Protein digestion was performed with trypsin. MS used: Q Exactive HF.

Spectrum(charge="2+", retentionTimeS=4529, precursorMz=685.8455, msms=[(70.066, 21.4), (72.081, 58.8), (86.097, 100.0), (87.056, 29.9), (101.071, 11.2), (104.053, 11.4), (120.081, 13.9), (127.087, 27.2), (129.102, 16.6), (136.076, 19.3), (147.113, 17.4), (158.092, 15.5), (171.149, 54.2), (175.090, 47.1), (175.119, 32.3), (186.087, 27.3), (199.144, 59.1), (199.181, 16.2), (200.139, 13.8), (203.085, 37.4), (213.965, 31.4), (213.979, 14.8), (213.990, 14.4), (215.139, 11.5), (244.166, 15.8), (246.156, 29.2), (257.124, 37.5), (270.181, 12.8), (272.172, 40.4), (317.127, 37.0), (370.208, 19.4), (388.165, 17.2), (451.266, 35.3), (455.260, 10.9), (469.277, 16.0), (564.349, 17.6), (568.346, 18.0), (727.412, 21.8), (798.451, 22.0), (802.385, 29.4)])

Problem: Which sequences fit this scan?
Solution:
1) AMNANAAYIYIR [0.99]

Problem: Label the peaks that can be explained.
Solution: 175.12 = y1, 451.27 = y3, 564.35 = y4, 727.41 = y5, 798.45 = y6, 203.09 = b2, 317.13 = b3, 388.17 = b4, 158.09 = y1-NH3, 175.09 = a2, 257.12 = int. ANA, 86.10 = Imm-L/I, 87.06 = Imm-N, 104.05 = Imm-M, 136.08 = Imm-Y
Looks chimeric with: VVAGQLPTGWDAR, 2+, precursor 685.37. Ions: 199.14 = b2, 246.16 = y2, 270.18 = b3, 455.26 = b5, 568.35 = b6, 802.39 = y7